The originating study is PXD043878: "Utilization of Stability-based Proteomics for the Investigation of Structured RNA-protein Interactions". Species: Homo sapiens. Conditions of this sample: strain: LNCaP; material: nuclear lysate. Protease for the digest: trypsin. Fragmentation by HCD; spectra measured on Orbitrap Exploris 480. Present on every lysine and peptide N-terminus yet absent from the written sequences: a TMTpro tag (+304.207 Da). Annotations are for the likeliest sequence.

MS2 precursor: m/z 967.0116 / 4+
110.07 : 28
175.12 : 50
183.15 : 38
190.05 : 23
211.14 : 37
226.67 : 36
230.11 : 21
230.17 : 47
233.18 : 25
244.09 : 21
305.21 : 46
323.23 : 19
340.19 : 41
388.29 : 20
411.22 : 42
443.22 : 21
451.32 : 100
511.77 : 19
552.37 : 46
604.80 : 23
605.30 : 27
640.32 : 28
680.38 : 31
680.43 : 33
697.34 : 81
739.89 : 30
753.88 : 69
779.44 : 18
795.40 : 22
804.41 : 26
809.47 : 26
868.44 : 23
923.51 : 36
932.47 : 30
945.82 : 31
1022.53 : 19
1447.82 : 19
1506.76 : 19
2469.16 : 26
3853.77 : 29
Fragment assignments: 451.32 [y1 +K], 552.37 [y2 +T], 680.43 [y3 +Q], 809.47 [y4 +E], 923.51 [y5 +N], 680.38 [b3 +HTH], 779.44 [b4 +V], 1022.53 [b6 +QD], 511.77 [b6(2+)], 604.80 [b8(2+) +GE], 640.32 [b9(2+) +A], 697.34 [b11(2+) +GG], 1506.76 [b12 +I], 753.88 [b12(2+)], 804.41 [b13(2+) +T], 868.44 [b14(2+) +Q], 932.47 [b15(2+) +Q], 795.40 [b13-18(2+)], 183.15 [int. PL-28], 211.14 [int. PL], 230.11 [int. TQ], 244.09 [int. QD], 340.19 [int. PLE], 411.22 [int. PLEA], 110.07 [imm. H], 305.21 [whole tag], 605.30 [b8(2+) isotope]
Proposed peptide: HTHVQDGEAGGITQQIGATNVPLEAINEQTK
Confidence: 0.99
Formula: C153[13C]14H272N44[15N]4O56; Intensity explained: 72%; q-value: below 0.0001; Protein: Eukaryotic translation initiation factor 5B (EIF5B, O60841); Location: 653-683; Protein's organism: Homo sapiens